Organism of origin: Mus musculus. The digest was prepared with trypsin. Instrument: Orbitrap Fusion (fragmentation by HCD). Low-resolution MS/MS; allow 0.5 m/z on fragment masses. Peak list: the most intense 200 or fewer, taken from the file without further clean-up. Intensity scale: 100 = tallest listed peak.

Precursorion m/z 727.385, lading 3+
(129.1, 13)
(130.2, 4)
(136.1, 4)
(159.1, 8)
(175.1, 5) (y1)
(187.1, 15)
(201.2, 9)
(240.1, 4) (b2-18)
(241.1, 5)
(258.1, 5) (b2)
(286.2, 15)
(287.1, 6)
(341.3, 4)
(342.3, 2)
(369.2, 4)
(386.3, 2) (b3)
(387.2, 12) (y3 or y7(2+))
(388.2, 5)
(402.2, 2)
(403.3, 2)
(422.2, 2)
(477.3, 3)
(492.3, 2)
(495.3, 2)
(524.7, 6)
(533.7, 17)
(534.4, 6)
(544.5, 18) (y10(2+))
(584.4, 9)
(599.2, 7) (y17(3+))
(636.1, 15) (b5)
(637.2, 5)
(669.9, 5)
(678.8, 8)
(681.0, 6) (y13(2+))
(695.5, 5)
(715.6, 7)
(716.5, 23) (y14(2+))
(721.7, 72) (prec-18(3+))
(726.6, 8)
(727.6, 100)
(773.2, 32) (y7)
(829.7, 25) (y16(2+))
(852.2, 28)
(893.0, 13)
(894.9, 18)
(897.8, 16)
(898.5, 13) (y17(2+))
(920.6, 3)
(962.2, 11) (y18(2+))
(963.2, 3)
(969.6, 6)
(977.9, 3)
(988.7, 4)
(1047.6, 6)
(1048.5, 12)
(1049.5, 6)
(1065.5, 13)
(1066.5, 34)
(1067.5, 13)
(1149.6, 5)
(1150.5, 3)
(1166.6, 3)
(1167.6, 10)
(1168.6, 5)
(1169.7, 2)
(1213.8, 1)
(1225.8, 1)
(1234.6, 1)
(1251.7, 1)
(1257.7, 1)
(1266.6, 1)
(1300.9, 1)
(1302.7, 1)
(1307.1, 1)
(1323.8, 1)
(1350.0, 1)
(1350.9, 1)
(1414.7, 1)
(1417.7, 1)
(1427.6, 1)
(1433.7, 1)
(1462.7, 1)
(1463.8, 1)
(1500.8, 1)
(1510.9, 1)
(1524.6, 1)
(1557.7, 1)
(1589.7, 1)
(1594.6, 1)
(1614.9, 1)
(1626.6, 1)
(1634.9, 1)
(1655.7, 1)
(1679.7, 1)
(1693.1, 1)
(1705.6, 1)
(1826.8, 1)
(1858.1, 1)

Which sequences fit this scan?
EQQHLLASADTGRDLTGVLR 99%

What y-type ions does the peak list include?
y1, y7, y10, y13, y14, y16, y17 and y18.